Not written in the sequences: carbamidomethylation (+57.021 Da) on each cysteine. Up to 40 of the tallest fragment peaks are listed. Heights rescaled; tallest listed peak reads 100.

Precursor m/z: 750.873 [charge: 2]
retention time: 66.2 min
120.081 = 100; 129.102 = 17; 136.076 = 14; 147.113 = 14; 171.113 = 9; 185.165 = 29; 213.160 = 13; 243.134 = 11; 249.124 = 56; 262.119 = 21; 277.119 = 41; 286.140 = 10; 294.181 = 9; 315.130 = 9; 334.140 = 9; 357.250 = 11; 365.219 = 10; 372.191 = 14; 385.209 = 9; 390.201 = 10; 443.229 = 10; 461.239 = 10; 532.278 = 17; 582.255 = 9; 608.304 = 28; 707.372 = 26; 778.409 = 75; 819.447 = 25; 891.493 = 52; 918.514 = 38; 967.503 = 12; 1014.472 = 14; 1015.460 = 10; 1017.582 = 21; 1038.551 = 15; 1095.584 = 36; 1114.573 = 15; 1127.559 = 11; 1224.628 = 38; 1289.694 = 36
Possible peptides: {"FEEGFIAVNEAFK": "almost certain, 99%"}
Mods: none; Intensity explained: 58%; Precursor neutral mass: 1499.731 Da
Fragment assignments: {"120.081": "immonium F", "778.409": "y7", "249.124": "a2", "891.493": "y8", "277.119": "b2", "1224.628": "y11", "1095.584": "y10", "608.304": "y5", "707.372": "y6", "129.102": "y1-H2O", "147.113": "y1", "365.219": "y3", "334.140": "internal-EGF", "315.130": "internal-NEA", "171.113": "internal-AV", "294.181": "y2"}

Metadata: The proteins had been digested by trypsin. Recorded on Orbitrap Exploris 480.